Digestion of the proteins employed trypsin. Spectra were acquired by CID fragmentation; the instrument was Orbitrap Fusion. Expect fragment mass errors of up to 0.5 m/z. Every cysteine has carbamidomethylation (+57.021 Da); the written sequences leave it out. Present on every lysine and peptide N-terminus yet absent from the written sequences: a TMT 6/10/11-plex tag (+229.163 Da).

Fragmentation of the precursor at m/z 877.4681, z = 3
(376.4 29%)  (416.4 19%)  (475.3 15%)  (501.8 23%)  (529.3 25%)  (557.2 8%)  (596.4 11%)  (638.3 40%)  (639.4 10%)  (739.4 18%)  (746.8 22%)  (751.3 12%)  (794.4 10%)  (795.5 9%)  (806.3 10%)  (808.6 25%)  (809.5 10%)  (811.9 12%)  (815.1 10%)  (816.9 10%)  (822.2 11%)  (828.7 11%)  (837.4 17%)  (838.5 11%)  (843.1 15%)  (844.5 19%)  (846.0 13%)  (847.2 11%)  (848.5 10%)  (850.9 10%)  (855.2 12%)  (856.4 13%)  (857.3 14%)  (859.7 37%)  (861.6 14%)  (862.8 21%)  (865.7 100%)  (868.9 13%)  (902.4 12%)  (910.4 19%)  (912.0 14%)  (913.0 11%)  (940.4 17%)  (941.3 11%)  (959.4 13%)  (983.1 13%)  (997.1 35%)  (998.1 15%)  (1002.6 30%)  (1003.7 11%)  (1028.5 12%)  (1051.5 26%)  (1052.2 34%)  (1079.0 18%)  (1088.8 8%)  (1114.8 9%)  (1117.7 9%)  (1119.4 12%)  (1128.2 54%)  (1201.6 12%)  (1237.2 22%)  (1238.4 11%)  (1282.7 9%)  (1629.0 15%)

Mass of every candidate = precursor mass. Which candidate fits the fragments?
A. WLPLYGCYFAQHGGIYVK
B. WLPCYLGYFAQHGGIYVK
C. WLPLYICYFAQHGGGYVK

WLPLYGCYFAQHGGIYVK (A). Matched b and y ions stand at 23 for A, 20 for B and 16 for C.

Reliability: 99%
Matched peaks: [(376.4, "y1"), (475.3, "y2"), (638.3, "y3"), (808.6, "y5"), (865.7, "y6"), (1002.6, "y7"), (501.8, "y7 2+"), (1201.6, "y9"), (1051.5, "y16 2+"), (416.4, "b1"), (529.3, "b2"), (739.4, "b4"), (902.4, "b5"), (959.4, "b6"), (1282.7, "b8"), (1629.0, "b11"), (815.1, "b11 2+"), (912.0, "b13 2+"), (940.4, "b14 2+"), (997.1, "b15 2+"), (1079.0, "b16 2+"), (1128.2, "b17 2+"), (751.3, "b10 2+ or y4"), (639.4, "y3 isotope"), (809.5, "y5 isotope"), (1003.7, "y7 isotope")]